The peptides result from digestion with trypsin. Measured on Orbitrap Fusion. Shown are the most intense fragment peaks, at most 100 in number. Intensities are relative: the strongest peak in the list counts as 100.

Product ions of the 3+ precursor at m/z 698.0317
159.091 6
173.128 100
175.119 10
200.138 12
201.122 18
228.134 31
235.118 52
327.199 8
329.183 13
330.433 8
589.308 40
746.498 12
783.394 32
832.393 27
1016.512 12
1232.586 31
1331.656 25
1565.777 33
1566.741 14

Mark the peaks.
ion	m/z
y1 +R	175.119
y4 +WVE	589.308
y6 +QD	832.393
y8 +AI	1016.512
y10 +TD	1232.586
y11 +V	1331.656
y13 +PH	1565.777
y13++	783.394
b2 +TV	201.122
b3 +Q	329.183
a2	173.128
int(VQ-CO)	200.138
int(VQ)	228.134
int(PH)	235.118
int(VQV)	327.199
imm. W	159.091

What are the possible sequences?
TVQVVPHVTDAIQDWVER
Reliability: 0.99